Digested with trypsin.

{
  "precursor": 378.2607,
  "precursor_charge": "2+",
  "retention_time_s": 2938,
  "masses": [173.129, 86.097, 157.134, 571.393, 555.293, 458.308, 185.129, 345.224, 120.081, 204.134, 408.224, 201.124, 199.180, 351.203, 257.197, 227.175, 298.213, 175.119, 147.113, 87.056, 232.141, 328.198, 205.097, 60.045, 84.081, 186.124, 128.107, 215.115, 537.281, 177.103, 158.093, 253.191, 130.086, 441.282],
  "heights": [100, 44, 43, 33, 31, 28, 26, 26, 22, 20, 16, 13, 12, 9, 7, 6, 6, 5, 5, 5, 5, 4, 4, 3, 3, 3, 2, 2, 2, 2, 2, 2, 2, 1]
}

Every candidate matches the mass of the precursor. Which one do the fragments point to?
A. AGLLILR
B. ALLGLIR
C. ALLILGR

Candidate C, ALLILGR. Matching b and y ions: 1 for A, 5 for B and 7 for C.

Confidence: 99%
Peak assignments: y1 = 175.119, y2 = 232.141, y3 = 345.224, y4 = 458.308, y5 = 571.393, b2 = 185.129, b3 = 298.213, y1-NH3 = 158.093, y2-NH3 = 215.115, y3-NH3 = 328.198, y4-NH3 = 441.282, a2 = 157.134, internal-LL-CO = 199.180, internal-LL = 227.175, Imm-L/I = 86.097